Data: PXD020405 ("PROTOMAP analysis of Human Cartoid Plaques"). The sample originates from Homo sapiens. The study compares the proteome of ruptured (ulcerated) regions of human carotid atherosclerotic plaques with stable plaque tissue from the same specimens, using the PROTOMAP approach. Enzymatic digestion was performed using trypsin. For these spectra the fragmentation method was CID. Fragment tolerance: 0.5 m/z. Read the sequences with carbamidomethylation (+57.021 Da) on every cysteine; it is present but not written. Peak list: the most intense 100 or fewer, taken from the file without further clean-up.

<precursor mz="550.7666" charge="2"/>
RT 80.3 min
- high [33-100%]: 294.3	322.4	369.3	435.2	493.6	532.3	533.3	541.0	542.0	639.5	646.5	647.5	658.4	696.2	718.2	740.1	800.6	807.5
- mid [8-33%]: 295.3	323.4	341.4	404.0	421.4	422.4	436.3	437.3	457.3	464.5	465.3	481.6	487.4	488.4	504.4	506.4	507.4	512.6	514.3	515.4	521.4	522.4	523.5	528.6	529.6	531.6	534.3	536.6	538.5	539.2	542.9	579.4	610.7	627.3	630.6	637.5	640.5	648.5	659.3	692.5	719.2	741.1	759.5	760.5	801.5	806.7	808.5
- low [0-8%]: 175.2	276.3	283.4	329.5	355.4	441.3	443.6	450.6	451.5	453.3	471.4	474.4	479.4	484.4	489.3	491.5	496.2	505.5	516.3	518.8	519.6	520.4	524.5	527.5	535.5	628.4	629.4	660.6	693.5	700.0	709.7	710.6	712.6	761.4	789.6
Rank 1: N[+0.9840]GKYDLDFK (more likely than not)
Precursor neutral mass: 1099.519 Da
Fragment assignments:
- 493.6: y8^2+
- 807.5: b7
- 294.3: y2
- 800.6: y6
- 522.4: y4
- 464.5: b4
- 808.5: b7 M+1
- 692.5: b6
- 801.5: y6 M+1
- 579.4: b5
- 637.5: y5
- 789.6: b7-H2O
- 283.4: b3-H2O
- 693.5: b6 M+1
- 276.3: y2-H2O